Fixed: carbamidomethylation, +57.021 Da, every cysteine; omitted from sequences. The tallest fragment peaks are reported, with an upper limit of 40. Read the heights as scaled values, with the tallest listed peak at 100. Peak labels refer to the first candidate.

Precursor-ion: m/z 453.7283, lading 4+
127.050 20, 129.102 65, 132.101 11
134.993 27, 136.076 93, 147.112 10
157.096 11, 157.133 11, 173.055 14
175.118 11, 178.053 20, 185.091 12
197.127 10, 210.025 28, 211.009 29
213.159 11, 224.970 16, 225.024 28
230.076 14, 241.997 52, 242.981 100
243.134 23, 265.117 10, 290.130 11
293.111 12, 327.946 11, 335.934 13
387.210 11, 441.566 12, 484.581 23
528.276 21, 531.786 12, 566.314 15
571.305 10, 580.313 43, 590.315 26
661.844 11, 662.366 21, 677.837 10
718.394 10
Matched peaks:
132.10  y1 +I
571.31  y9^2
528.28  y13^3
230.08  b3 +GGD
243.13  y2-18
136.08  imm. Y
Peptide call: GGDPSKEPERVVHYEI
Confidence in the match: about even, 60%
Observed mass: 1810.884 Da

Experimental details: Organisms in this study: Homo sapiens and Mus musculus. Proteins were cut into peptides with trypsin. Note that the instrument was Q Exactive.